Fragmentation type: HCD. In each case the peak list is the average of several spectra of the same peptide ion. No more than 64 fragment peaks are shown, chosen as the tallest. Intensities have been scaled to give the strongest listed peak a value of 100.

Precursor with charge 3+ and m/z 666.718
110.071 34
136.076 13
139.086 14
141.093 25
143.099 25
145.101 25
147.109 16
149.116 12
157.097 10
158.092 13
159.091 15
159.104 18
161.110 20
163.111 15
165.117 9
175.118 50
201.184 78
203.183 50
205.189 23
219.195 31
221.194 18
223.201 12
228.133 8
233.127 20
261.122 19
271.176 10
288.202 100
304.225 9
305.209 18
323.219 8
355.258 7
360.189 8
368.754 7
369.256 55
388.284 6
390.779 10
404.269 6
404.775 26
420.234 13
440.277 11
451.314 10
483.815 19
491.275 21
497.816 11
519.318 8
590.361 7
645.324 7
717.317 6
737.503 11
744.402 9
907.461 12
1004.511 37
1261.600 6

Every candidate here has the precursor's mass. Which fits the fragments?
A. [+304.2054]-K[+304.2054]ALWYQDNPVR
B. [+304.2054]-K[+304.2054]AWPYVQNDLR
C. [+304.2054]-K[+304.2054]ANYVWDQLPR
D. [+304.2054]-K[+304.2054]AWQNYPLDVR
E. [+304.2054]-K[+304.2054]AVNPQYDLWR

Option B, [+304.2054]-K[+304.2054]AWPYVQNDLR. Per candidate, the matched b and y ions number 5 for A, 11 for B, 5 for C, 7 for D and 5 for E.

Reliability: confident
Ions assigned: 136.076: imm Y; 158.092: y1-NH3; 159.091: imm W; 175.118: y1; 271.176: y2-NH3; 288.202: y2; 305.209: intact tag; 360.189: internal PYV; 369.256: b1^2; 404.775: b2^2; 497.816: b3^2; 645.324: y5; 717.317: internal PYVQND; 737.503: b1; 744.402: y6; 907.461: y7; 1004.511: y8; 1261.600: y10